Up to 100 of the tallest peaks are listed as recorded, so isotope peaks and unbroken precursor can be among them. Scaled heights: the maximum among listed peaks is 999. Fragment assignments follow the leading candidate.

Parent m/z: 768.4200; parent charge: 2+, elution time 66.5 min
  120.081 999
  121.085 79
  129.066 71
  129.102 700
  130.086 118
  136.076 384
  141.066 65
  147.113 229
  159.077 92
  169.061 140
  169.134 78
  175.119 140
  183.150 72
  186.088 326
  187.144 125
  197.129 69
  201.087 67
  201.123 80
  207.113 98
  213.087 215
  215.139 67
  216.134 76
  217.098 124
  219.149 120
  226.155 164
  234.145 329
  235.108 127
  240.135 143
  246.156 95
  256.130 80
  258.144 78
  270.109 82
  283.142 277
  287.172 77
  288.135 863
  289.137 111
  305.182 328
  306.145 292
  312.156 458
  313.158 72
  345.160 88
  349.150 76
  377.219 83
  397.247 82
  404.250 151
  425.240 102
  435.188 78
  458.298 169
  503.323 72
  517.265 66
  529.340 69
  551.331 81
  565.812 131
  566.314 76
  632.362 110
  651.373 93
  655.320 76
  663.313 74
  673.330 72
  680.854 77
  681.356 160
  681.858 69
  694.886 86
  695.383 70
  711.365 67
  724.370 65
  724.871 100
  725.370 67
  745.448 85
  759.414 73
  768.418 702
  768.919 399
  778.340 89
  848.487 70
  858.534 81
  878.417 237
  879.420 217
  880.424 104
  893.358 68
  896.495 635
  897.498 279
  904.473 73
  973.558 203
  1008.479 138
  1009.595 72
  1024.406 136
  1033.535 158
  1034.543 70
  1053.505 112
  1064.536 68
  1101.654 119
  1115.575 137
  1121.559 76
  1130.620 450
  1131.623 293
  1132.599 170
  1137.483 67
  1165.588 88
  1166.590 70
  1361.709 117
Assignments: 147.113 -> y1 +K; 234.145 -> y2 +S; 305.182 -> y3 +A; 404.250 -> y4 +V; 503.323 -> y5 +V; 632.362 -> y6 +E; 745.448 -> y7 +I; 858.534 -> y8 +L; 973.558 -> y9 +D; 1101.654 -> y10 +K; 551.331 -> y10++; 651.373 -> y12++ +AE; 694.886 -> y13++ +S; 235.108 -> b2 +FS; 306.145 -> b3 +A; 435.188 -> b4 +E; 904.473 -> b8; 517.265 -> b9++ +E; 1132.599 -> b10 +V; 129.102 -> y1-H2O; 130.086 -> y1-NH3; 216.134 -> y2-H2O; 287.172 -> y3-H2O; 217.098 -> b2-H2O; 288.135 -> b3-H2O; 1115.575 -> b10-NH3; 207.113 -> a2; 759.414 -> parent-H2O++; 768.418 -> parent++; 240.135 -> int VAS-H2O; 258.144 -> int VAS; 120.081 -> immonium F; 121.085 -> immonium F 13C; 289.137 -> b3-H2O 13C; 695.383 -> y13++ 13C; 768.919 -> parent++ 13C
Proposed sequence: FSAEKDLIEVVASK (prob. 0.99)
Modifications: none
Molecular formula: C69H114N16O23
Monoisotopic mass: 1534.8243 Da
Error: +0.8 ppm
Explained intensity: 47%
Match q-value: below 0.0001
Protein's organism: Myxococcus xanthus
Neutral mass: 1534.825 Da

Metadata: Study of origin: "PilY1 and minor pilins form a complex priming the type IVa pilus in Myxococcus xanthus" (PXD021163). The specimen is from Myxococcus xanthus DK 1622. Conditions of this sample: strain: DK1622 derivative. Proteins were proteolysed with trypsin. MS instrument: Q Exactive.